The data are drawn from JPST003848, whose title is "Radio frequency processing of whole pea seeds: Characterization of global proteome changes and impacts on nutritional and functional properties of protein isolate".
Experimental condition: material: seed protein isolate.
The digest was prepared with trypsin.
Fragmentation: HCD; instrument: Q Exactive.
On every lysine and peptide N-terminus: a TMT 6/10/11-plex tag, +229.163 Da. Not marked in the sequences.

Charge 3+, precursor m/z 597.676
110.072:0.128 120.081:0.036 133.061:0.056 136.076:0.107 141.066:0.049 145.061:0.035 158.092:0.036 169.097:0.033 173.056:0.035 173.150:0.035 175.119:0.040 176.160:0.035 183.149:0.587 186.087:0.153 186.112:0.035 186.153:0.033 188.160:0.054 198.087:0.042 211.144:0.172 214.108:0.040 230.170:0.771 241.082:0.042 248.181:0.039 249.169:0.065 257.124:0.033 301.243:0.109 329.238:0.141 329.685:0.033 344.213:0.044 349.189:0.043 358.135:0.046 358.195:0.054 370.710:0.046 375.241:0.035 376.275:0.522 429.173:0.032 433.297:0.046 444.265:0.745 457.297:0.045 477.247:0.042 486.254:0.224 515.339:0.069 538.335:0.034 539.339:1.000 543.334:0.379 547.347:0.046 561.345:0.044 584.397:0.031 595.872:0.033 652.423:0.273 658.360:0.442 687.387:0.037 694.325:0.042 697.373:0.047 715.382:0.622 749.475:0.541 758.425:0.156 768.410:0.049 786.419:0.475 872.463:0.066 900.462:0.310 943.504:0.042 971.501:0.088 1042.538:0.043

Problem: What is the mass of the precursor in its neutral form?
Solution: 1790.006 Da. Working: subtract the proton mass 1.00728 from the m/z, then multiply by 3.

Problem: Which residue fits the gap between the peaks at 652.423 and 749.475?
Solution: Gap of 97.052 observed, consistent with residue mass 97.053 for proline (P).

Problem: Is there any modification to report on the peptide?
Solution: Yes, this peptide carries deamidation on N4.

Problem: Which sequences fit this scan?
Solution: VDVN(deam)GANAAPIYK
Confidence: secure

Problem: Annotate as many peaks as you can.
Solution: 539.339 = y2 | 230.170 = whole tag | 444.265 = b2 | 715.382 = b5 | 183.149 = internal PI-28 | 749.475 = y4 | 376.275 = y1 | 786.419 = b6 | 658.360 = b4 | 543.334 = b3 | 900.462 = b7 | 652.423 = y3 | 211.144 = internal PI | 758.425 = a6 | 186.087 = internal AN | 329.238 = b1 | 301.243 = a1 | 136.076 = imm Y | 971.501 = b8 | 515.339 = a3 | 872.463 = a7 | 768.410 = b6-18 | 697.373 = b5-18 | 358.135 = internal N(deam)GAN | 1042.538 = b9 | 943.504 = a8 | 687.387 = a5 | 158.092 = internal AN-28 | 173.056 = internal N(deam)G | 375.241 = y4^2 | 145.061 = internal N(deam)G-28 | 169.097 = internal AP | 257.124 = internal ANA

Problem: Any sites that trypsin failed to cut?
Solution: No missed sites.

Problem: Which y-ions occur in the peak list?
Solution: y1, y2, y3 and y4.

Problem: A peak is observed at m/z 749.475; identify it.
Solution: That peak, m/z 749.475, is y4: the last 4 residues (PIYK), charge 1+.

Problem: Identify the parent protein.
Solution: Glutathione peroxidase (KIW84_070882, A0A9D4ZU59, Pisum sativum), residues 172 to 184.